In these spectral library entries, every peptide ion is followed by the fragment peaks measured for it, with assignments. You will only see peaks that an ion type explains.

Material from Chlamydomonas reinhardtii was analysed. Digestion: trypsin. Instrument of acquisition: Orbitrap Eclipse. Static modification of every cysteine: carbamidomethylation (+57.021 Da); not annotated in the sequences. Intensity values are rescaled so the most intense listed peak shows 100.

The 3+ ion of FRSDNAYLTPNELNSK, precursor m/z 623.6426
187.144 2 internal LT-CO
212.103 3 internal PN
215.139 5 internal LT
234.144 4 y2
277.154 2 internal YL
304.177 2 b2
310.643 2 b5^2
337.648 3 b6-NH3^2
341.145 3 internal PNE
346.161 5 b6^2
348.187 6 y3
392.695 4 y7-NH3^2
401.209 49 y7^2
419.180 4 b7-NH3^2
427.693 12 b7^2
451.732 19 y8^2
454.229 3 internal PNEL
461.271 6 y4
475.722 6 b8-NH3^2
484.234 8 b8^2
499.269 4 y9-H2O^2
506.235 4 b4
525.754 3 b9-H2O^2
526.248 4 b9-NH3^2
534.759 23 b9^2
590.314 3 y5
617.639 39 prec-H2O^3
620.278 8 b5
663.320 10 a6
691.315 49 b6
704.356 10 y6
783.398 3 y7-H2O
784.385 4 y7-NH3
801.409 100 y7
826.383 7 a7
837.349 2 b7-NH3
854.378 57 b7
902.456 38 y8
939.466 8 a8
967.462 27 b8
1015.540 18 y9
1040.515 4 a9
1050.498 4 b9-H2O
1068.509 15 b9
Assignment confidence: confident